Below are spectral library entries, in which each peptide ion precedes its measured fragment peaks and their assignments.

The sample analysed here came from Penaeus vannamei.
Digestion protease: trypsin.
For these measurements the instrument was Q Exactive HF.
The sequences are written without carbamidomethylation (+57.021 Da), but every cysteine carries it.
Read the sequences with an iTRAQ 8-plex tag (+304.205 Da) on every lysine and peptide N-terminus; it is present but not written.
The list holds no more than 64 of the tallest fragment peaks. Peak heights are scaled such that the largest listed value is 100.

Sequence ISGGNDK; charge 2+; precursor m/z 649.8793
mz[110.072]=13
mz[141.093]=11
mz[143.100]=32
mz[143.111]=8
mz[145.100]=60
mz[145.110]=13
mz[147.110]=12
mz[157.097]=5
mz[158.081]=14
mz[159.104]=10
mz[160.088]=17
mz[161.110]=13
mz[163.097]=10
mz[163.111]=22
mz[175.119]=9
mz[188.110]=9
mz[201.182]=100
mz[203.183]=10
mz[205.192]=5
mz[219.193]=65
mz[219.305]=9
mz[219.331]=15
mz[221.195]=8
mz[223.200]=5
mz[241.143]=5
mz[303.191]=5
mz[304.226]=6
mz[305.210]=30 tag ion
mz[329.229]=6
mz[390.299]=9 a1
mz[418.295]=61 b1
mz[430.257]=6
mz[431.253]=31
mz[432.254]=45
mz[434.258]=12
mz[446.267]=6
mz[446.329]=6
mz[447.280]=14
mz[451.316]=41 y1
mz[487.317]=6 b2-H2O
mz[505.327]=10 b2
mz[545.340]=15
mz[546.353]=27
mz[547.352]=52
mz[548.343]=75 y2-H2O
mz[549.337]=5
mz[550.346]=29
mz[562.349]=6 b3
mz[566.347]=5 y2
mz[631.349]=8
mz[641.369]=7 prec-NH3++
mz[743.437]=5
mz[794.437]=11 y5
mz[848.437]=21 b6
mz[866.462]=6
mz[881.471]=25 y6
mz[882.461]=11
mz[976.538]=7
mz[994.553]=45
mz[1042.424]=5
mz[1080.569]=18
mz[1138.637]=10
mz[1154.623]=5
mz[1156.642]=13
Posterior probability: 90%

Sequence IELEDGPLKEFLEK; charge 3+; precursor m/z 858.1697
mz[110.072]=4
mz[143.099]=27
mz[143.110]=8
mz[145.100]=39
mz[145.110]=11
mz[161.111]=7
mz[163.111]=17
mz[175.119]=4
mz[187.126]=5
mz[188.111]=12
mz[201.125]=7
mz[201.182]=100
mz[219.192]=78
mz[305.210]=30 tag ion
mz[312.102]=4
mz[344.162]=4
mz[362.176]=4
mz[383.175]=10
mz[390.300]=10 a1
mz[418.294]=54 b1
mz[451.316]=35 y1
mz[547.339]=30 b2
mz[551.260]=4
mz[562.346]=7 y2-H2O
mz[580.360]=18 y2
mz[660.422]=15 b3
mz[693.448]=12 y3
mz[701.446]=4
mz[789.466]=14 b4
mz[802.481]=8 b9++
mz[806.494]=6 y8++
mz[813.395]=5
mz[834.515]=7
mz[835.010]=44 y9++
mz[840.514]=15 y4
mz[841.506]=4
mz[852.169]=7 prec-H2O+++
mz[867.003]=10 b10++
mz[892.533]=5 y10++
mz[904.492]=45 b5
mz[940.539]=8 b11++
mz[951.541]=6 y5-H2O
mz[957.052]=4 y11++
mz[961.515]=13 b6
mz[969.556]=17 y5
mz[997.074]=4 b12++
mz[1013.586]=6 y12++
mz[1025.487]=8
mz[1061.601]=7 b13++
mz[1078.109]=12 y13++
mz[1125.656]=6
mz[1134.153]=5
mz[1134.656]=45
mz[1136.115]=5
mz[1170.664]=4
mz[1171.657]=10 b8
mz[1177.670]=14
mz[1188.674]=5
mz[1205.710]=4
mz[1206.698]=10
mz[1215.703]=13
mz[1364.815]=11
mz[1450.817]=6
mz[1964.084]=5
Posterior probability: 99%